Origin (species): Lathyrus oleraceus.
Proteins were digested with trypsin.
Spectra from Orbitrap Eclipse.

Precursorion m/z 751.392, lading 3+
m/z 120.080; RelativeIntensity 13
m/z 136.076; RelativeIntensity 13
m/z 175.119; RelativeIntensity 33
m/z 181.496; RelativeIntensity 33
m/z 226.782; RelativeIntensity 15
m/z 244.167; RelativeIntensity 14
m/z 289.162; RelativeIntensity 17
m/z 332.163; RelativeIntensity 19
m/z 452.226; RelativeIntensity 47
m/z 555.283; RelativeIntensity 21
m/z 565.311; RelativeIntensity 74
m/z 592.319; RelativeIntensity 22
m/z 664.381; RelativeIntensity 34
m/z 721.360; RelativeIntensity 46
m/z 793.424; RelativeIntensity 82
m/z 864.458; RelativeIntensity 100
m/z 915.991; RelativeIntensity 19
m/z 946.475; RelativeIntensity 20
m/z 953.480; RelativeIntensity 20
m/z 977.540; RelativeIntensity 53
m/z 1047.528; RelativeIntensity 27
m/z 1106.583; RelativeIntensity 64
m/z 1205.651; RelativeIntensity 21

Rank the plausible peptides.
LAM[Oxidation]LFEPAGTVEIAEVIYNR
Estimated confidence: 99%
Alternative assignments: none close

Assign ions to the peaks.
120.080 [Imm-F]; 136.076 [Imm-Y]; 175.119 [y1]; 289.162 [y2]; 332.163 [b3]; 452.226 [y3]; 555.283 [int PAGTVE]; 565.311 [y4]; 592.319 [b5]; 664.381 [y5]; 721.360 [b6]; 793.424 [y6]; 864.458 [y7]; 946.475 [b9]; 977.540 [y8]; 1047.528 [b10]; 1106.583 [y9]; 1205.651 [y10]